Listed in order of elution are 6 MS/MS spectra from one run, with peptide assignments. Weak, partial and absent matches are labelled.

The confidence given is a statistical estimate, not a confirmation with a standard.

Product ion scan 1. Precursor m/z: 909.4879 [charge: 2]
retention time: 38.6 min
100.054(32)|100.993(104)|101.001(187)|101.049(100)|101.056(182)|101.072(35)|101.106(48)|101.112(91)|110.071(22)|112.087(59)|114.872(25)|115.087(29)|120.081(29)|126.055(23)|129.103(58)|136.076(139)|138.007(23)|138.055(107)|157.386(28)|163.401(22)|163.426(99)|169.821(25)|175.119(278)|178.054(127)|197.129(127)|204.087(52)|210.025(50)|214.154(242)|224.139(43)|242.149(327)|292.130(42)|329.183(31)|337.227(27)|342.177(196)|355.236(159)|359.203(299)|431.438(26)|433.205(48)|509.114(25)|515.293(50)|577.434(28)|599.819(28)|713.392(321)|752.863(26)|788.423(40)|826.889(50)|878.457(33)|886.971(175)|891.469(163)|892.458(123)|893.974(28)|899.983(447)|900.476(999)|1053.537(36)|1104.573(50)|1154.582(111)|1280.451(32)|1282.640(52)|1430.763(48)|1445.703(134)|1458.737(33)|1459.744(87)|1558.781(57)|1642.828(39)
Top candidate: QLIYQTNSRPTGVPSR with an M+1 precursor (confidence 80%)
Neutral mass: 1816.961 Da (M+1 peak)
Fragment annotation: 900.476 is precursor-NH3++, 899.983 is precursor-H2O++, 242.149 is b2, 713.392 is y7, 359.203 is y3, 175.119 is y1, 214.154 is a2, 342.177 is y3-NH3, 355.236 is b3, 136.076 is immonium Y, 1445.703 is y13-NH3, 197.129 is VP internal, 1154.582 is y11-NH3, 112.087 is immonium R-NH3, 1558.781 is y14-NH3, 1282.640 is y12-NH3, 1104.573 is b9, 515.293 is y5, 224.139 is b2-H2O, 292.130 is YQ internal, 788.423 is y14++, 1642.828 is b15, 1053.537 is y10-NH3, 101.072 is a1, 337.227 is b3-H2O

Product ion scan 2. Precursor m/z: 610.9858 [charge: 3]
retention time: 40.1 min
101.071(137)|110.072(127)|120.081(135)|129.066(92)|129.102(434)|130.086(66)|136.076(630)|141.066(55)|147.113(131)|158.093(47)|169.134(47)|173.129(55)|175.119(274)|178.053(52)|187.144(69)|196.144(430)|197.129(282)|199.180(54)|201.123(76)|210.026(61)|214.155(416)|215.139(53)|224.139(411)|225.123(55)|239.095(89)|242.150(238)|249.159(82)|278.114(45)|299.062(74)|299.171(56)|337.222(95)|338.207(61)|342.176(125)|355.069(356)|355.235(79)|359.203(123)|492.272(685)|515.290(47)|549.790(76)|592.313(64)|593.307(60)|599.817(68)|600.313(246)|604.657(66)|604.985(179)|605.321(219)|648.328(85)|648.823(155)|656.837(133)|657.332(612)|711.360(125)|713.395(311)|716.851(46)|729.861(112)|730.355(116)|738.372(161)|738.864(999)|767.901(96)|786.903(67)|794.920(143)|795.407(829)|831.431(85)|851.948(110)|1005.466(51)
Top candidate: QLIYS[Formyl]TNNRPTGVPSR (confidence 85%)
Modifications: formylation on S5 | Backbone bonds with an ion: 10 of 15 | Neutral mass: 1829.936 Da
Fragment annotation: 738.864 is y13++, 795.407 is y14++, 492.272 is y9++, 136.076 is immonium Y, 657.332 is y12++, 214.155 is a2, 224.139 is b2-H2O, 713.395 is y7, 197.129 is VP internal, 175.119 is y1, 242.150 is b2, 605.321 is precursor-H2O+++ 13C, 604.985 is precursor-H2O+++, 648.823 is y12-NH3++, 101.071 is a1, 342.176 is y3-NH3, 359.203 is y3, 730.355 is y13-NH3++, 729.861 is y13-H2O++, 851.948 is y15++, 337.222 is b3-H2O, 648.328 is y12-H2O++, 355.235 is b3, 599.817 is y11++, 338.207 is b3-NH3, 225.123 is b2-NH3, 158.093 is y1-NH3, 515.290 is y5, 169.134 is VP-CO internal

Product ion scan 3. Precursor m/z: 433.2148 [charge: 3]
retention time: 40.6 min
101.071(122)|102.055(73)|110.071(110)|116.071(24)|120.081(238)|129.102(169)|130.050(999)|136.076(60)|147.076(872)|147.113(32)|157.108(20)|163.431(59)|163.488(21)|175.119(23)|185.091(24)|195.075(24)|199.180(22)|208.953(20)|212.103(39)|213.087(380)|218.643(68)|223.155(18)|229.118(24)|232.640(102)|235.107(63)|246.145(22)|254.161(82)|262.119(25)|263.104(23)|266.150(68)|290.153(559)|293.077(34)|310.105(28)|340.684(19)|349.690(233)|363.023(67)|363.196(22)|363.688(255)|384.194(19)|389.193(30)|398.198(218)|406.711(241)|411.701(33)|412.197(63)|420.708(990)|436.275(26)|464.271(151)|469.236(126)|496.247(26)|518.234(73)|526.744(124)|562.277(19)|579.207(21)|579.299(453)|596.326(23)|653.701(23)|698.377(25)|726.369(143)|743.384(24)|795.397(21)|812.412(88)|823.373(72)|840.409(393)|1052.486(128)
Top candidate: RLGHDFNPDVQ (confidence 99%)
Modifications: none | Backbone bonds with an ion: 7 of 10 | Neutral mass: 1296.623 Da
Fragment annotation: 130.050 is y1-NH3, 420.708 is b7++, 147.076 is y1, 290.153 is b5++, 579.299 is b5, 840.409 is b7, 213.087 is PD internal, 363.688 is b6++, 120.081 is immonium F, 464.271 is b4, 726.369 is b6, 1052.486 is b9, 469.236 is b8++, 526.744 is b9++, 101.071 is immonium Q, 110.071 is immonium H, 232.640 is b4++, 812.412 is a7, 518.234 is b9-NH3++, 235.107 is DF-CO internal, 412.197 is b7-NH3++, 212.103 is NP internal, 411.701 is b7-H2O++, 436.275 is a4, 262.119 is FN internal, 698.377 is a6, 185.091 is PD-CO internal, 229.118 is y2-NH3, 263.104 is DF internal, 246.145 is y2, 562.277 is b5-NH3

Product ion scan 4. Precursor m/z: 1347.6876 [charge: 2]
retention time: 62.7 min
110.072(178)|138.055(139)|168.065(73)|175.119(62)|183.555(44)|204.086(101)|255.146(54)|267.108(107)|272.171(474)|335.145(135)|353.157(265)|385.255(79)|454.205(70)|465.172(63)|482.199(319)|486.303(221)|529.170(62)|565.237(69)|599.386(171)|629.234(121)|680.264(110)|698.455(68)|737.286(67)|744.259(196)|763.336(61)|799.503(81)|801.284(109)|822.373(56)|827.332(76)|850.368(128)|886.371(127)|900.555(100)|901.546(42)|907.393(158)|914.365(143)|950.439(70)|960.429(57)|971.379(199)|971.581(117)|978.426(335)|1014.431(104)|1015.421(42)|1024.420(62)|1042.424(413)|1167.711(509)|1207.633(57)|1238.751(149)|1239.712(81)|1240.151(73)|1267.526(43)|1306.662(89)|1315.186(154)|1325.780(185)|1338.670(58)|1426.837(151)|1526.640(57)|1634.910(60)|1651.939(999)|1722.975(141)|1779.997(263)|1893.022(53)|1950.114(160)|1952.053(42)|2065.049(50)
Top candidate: SQHEM[Oxidation]DGLGAPQTSAPVATTVITIPR with an M+1 precursor (confidence 99%)
Modifications: oxidation on M5 | Backbone bonds with an ion: 21 of 25 | Neutral mass: 2693.361 Da (M+1 peak)
Fragment annotation: 1651.939 is y16, 1167.711 is y11, 272.171 is y2, 1042.424 is b10, 978.426 is b10-CH4SO, 482.199 is b4, 353.157 is b3, 1779.997 is y18, 486.303 is y4, 971.379 is b9, 744.259 is b6, 1325.780 is y13, 110.072 is immonium H, 599.386 is y5, 1950.114 is y20, 907.393 is b9-CH4SO, 1315.186 is precursor-CH4SO++, 1426.837 is y14, 1238.751 is y12, 914.365 is b8, 1722.975 is y17, 335.145 is b3-H2O, 850.368 is b8-CH4SO, 886.371 is a8, 629.234 is b5, 971.581 is y9, 680.264 is b6-CH4SO, 801.284 is b7, 267.108 is HE internal, 1014.431 is a10, 900.555 is y8, 799.503 is y7, 385.255 is y3, 454.205 is a4, 565.237 is b5-CH4SO, 698.455 is y6, 737.286 is b7-CH4SO, 465.172 is b4-NH3, 175.119 is y1, 1024.420 is b10-H2O, 529.170 is HEM[Oxidation]D internal, 1634.910 is y16-NH3, 1338.670 is precursor-NH3++, 1526.640 is b15, 255.146 is y2-NH3, 1267.526 is b12

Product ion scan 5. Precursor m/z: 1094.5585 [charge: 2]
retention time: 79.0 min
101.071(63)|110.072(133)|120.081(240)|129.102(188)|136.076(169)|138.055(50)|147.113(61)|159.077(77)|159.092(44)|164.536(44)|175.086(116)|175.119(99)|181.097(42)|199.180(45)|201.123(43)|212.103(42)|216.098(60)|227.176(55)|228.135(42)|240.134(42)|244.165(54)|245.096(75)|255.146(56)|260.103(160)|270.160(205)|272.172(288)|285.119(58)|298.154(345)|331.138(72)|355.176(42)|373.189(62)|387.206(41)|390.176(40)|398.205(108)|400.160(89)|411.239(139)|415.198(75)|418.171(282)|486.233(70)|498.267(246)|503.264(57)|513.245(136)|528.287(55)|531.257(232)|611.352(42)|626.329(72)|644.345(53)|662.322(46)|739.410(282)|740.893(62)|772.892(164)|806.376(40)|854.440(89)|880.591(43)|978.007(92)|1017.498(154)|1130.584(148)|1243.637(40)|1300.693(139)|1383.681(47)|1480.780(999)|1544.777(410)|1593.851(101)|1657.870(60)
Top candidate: SAGW[Oxidation]IIPM[Oxidation]GLLYDQLPEPR (confidence 90%)
Modifications: oxidation on W4 and oxidation on M8 | Backbone bonds with an ion: 14 of 18 | Neutral mass: 2187.102 Da
Fragment annotation: 1480.780 is y13-CH4SO, 1544.777 is y13, 272.172 is y2, 418.171 is b4, 739.410 is y6, 498.267 is y4, 531.257 is b5, 136.076 is immonium Y, 772.892 is y13++, 260.103 is GW[Oxidation] internal, 1017.498 is y8, 1130.584 is y9, 1300.693 is y11, 513.245 is b5-H2O, 175.119 is y1, 978.007 is y16-H2O++, 400.160 is b4-H2O, 854.440 is y7, 159.077 is b2, 415.198 is IPM[Oxidation]G internal, 245.096 is PM[Oxidation] internal, 331.138 is AGW[Oxidation] internal, 626.329 is b6-H2O, 101.071 is immonium Q, 373.189 is GW[Oxidation]I internal, 740.893 is y13-CH4SO++, 1657.870 is y14, 216.098 is b3, 503.264 is a5, 255.146 is y2-NH3, 227.176 is II internal, 528.287 is PM[Oxidation]GLL internal, 644.345 is b6, 199.180 is II-CO internal, 159.092 is immonium W, 611.352 is y5, 390.176 is a4

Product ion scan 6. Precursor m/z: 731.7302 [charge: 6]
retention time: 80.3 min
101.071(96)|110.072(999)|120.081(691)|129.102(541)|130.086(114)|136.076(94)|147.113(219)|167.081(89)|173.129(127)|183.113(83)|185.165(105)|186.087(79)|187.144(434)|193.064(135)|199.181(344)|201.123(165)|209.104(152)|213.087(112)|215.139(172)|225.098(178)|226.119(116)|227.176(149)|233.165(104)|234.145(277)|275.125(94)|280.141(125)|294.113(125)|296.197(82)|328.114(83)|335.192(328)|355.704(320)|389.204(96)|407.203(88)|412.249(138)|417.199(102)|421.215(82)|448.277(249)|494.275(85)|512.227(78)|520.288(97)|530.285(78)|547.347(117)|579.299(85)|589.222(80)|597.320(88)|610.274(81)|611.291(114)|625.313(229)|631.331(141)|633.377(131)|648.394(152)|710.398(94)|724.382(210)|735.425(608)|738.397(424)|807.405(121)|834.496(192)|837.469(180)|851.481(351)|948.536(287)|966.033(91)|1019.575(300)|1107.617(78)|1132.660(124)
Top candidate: LLSHC[+71.0371]LLVTLAAHHPDDFNPSVHASLDKFLANVSTVLTSK with an M+3 precursor (confidence 80%) or LLSHC[+71.0371]LLVTLAAHHPDDFN[+0.9840]PSVHASLDKFLANVSTVLTSK with an M+2 precursor (confidence 5%)
Neutral mass: 4384.338 Da (M+3 peak)
Fragment annotation, taking the likeliest candidate: 110.072 is immonium H, 120.081 is immonium F, 735.425 is y7, 129.102 is y1-H2O, 187.144 is TL-CO internal, 738.397 is b6, 851.481 is b7, 199.181 is a2, 335.192 is y3, 1019.575 is y10, 948.536 is y9, 234.145 is y2, 448.277 is y4, 625.313 is b5, 147.113 is y1, 834.496 is y8, 225.098 is SH internal, 215.139 is TL internal, 201.123 is LS internal, 209.104 is AH internal, 648.394 is y6, 227.176 is b2, 173.129 is LS-CO internal, 280.141 is AAH internal, 1132.660 is y11, 547.347 is y5, 130.086 is y1-NH3, 213.087 is PD internal, 417.199 is AAHH internal, 710.398 is a6, 275.125 is HH internal, 966.033 is y18++, 597.320 is a5, 328.114 is PDD internal, 183.113 is LS-H2O internal, 296.197 is b3-H2O, 589.222 is PDDFN internal, 186.087 is AN internal, 1107.617 is y21++, 512.227 is LSHC[+71.0371] internal

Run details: The sample analysed here came from Sus scrofa domesticus. The study asks how hormone treatment of primary porcine endometrial cells changes the protein cargo of their secreted extracellular vesicles and their effect on embryo attachment. Vesicles from untreated cells and from cells treated with diestrus-like estradiol plus progesterone were compared by proteomics, with three biological replicates per group. Conditions of this sample: strain: primary endometrial cells; material: extracellular vesicles from cell culture medium; medium: DMEM without fetal bovine serum. The sample was digested using trypsin. The peptides were measured on Q Exactive.